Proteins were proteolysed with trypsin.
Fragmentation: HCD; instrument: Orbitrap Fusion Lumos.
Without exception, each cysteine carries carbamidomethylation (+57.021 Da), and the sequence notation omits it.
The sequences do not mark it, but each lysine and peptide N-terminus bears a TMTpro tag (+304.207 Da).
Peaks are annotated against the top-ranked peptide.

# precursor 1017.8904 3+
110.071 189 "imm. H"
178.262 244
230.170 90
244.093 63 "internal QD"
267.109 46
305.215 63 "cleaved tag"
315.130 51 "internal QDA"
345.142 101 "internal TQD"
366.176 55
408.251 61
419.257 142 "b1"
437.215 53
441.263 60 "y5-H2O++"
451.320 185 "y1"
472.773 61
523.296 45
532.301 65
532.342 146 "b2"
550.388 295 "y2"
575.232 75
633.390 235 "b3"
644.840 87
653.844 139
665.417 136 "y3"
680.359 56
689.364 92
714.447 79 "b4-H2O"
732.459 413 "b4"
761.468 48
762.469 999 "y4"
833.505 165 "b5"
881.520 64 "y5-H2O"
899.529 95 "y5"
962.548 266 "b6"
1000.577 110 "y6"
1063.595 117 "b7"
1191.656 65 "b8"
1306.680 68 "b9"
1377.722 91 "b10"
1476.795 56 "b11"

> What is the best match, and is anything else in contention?
NLTVTETQDAVFSVELTHPDVK
Reliability: 99%
Alternatives: none in contention

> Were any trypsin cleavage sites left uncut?
No site was missed.